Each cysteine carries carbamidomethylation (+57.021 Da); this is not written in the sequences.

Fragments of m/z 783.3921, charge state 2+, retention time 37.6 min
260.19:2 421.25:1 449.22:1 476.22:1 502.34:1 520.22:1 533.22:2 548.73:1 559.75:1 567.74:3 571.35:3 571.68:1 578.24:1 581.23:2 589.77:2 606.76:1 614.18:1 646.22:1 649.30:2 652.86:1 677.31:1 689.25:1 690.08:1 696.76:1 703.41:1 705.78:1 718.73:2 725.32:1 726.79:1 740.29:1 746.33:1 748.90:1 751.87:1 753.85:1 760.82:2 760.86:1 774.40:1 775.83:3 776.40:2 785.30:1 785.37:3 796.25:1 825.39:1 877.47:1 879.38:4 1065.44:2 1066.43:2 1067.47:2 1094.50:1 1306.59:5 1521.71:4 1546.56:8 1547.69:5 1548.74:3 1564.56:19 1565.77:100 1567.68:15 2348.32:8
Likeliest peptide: RIYEDSDADLQLK
How sure: 0.90
PTMs: none
Elemental formula: C67H108N18O25
Calculated monoisotopic mass: 1564.7733 Da
Precursor mass error: -2.3 ppm
Intensity explained: 50%
Backbone bonds with an ion: 5 of 12
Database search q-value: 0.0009
Labelled peaks: 260.19 -> y2; 533.22 -> b9++; 589.77 -> b10++; 677.31 -> b5; 746.33 -> b6-H2O; 774.40 -> precursor-H2O++; 879.38 -> b7; 1065.44 -> b9; 1306.59 -> b11; 1565.77 -> precursor

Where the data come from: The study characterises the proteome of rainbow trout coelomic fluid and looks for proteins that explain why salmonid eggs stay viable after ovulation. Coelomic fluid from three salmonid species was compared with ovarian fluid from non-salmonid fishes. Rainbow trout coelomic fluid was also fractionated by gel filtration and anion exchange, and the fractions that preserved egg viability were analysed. The digest was prepared with trypsin. MS instrument: timsTOF Pro.